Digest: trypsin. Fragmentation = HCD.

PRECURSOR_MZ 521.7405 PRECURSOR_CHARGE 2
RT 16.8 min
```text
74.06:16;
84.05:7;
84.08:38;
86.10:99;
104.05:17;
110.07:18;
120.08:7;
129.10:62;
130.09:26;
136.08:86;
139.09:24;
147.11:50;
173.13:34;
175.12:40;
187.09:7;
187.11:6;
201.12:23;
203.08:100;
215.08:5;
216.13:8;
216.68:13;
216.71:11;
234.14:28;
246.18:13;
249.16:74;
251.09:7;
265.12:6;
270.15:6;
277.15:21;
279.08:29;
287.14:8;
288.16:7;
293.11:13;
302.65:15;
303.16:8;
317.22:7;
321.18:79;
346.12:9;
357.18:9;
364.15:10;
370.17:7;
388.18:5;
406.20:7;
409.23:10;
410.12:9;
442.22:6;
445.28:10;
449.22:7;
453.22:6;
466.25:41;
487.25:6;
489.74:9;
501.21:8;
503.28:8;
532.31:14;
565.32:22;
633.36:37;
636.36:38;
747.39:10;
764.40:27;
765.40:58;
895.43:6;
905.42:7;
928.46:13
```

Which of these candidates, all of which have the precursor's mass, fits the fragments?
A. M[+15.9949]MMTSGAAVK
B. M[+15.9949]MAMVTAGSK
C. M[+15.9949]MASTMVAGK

Choice A (M[+15.9949]MMTSGAAVK).

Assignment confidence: 0.90
Close rivals: MM[+15.9949]MTSGAAVK 0.10
Marked peaks, assuming the first: 147.11 (y1), 246.18 (y2), 317.22 (y3), 445.28 (y5), 532.31 (y6), 633.36 (y7), 764.40 (y8), 895.43 (y9), 279.08 (b2), 410.12 (b3), 129.10 (y1-H2O), 130.09 (y1-NH3), 215.08 (b2-CH4SO), 346.12 (b3-CH4SO), 251.09 (a2), 489.74 (p-CH4SO 2+), 74.06 (T immonium), 84.08 (K-NH3 immonium), 104.05 (M immonium)